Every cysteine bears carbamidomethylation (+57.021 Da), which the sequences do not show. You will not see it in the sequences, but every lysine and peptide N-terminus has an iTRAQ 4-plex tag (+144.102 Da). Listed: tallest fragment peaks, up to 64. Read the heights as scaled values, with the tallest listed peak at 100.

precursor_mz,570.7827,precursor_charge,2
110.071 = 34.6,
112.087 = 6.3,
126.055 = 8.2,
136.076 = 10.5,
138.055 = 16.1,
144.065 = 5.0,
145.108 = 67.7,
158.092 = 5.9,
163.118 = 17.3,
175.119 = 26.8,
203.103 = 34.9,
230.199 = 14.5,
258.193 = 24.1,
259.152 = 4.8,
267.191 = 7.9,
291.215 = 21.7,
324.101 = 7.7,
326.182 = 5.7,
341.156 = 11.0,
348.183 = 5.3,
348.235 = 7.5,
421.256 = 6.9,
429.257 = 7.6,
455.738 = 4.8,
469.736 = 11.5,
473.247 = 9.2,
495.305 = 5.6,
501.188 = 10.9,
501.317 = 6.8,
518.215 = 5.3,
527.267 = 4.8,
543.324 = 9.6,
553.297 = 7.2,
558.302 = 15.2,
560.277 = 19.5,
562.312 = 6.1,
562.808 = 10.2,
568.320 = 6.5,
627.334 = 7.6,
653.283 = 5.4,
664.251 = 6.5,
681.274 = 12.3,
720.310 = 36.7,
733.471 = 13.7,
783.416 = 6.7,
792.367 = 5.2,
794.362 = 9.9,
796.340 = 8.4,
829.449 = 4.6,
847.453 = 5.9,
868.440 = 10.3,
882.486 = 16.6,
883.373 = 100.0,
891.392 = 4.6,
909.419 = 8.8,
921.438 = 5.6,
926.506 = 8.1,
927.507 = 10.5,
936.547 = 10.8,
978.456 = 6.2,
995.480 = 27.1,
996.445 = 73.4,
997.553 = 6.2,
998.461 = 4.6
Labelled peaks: 883.373 is y8 | 145.108 is cleaved tag | 720.310 is y7 | 203.103 is y2 | 258.193 is b1 | 560.277 is y6 | 230.199 is a1 | 469.736 is b7^2 | 136.076 is Imm-Y | 473.247 is y5 | 553.297 is a3 | 421.256 is b2 | 112.087 is Imm-R-17 | 921.438 is b7-17
Best hit: IYCSGGRPS, very high, 98%
Modifications: only the fixed ones
Molecular formula: C45[13C]3H77N14[15N]O15S
Calculated monoisotopic mass: 1139.5515 Da
Error: -0.6 ppm
Share of listed intensity explained: 39%
Backbone bonds with an ion: 5 of 8
Source protein: Disintegrin and metalloproteinase domain-containing protein 7 (Adam7, O35227)
Residues: 558-566
Organism: Mus musculus
Observed mass: 1139.551 Da
Order taken from the database: G5-R7, P8-S9

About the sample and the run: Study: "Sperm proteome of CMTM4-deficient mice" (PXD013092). This one is from Mus musculus. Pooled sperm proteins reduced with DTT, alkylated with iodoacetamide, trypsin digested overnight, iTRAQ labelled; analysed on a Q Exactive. Recorded for this sample: material: sperm; itraq mix: Cmtm4 knockout and wild type. Proteolysis: trypsin. Acquisition instrument: Q Exactive.